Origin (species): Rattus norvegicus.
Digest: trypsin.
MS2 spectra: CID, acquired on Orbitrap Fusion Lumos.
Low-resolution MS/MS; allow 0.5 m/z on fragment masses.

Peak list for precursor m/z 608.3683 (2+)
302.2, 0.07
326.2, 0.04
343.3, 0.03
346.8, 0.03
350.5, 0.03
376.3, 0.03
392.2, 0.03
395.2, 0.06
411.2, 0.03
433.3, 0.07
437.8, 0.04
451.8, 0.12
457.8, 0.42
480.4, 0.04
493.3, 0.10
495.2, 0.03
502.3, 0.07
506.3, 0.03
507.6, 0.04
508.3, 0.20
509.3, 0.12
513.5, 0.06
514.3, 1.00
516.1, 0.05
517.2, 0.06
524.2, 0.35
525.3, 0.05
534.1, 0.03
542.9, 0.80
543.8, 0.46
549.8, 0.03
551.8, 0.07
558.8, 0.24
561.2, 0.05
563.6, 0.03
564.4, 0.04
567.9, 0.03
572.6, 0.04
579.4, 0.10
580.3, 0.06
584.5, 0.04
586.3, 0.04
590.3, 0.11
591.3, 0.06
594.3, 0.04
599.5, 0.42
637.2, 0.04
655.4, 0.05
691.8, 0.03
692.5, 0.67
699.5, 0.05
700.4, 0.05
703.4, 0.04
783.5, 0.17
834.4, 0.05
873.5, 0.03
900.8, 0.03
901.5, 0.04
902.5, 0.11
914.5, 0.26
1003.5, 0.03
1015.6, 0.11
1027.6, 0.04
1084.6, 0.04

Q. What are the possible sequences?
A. (+229.16)-IGIAAQMLGL (0.99)

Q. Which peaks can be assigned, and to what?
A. 302.2 is y3; 343.3 is b1; 433.3 is y4; 513.5 is b3; 561.2 is y5; 584.5 is b4; 599.5 is parent-H2O 2+; 655.4 is b5; 703.4 is y7; 783.5 is b6; 873.5 is y9; 914.5 is b7; 1027.6 is b8; 1084.6 is b9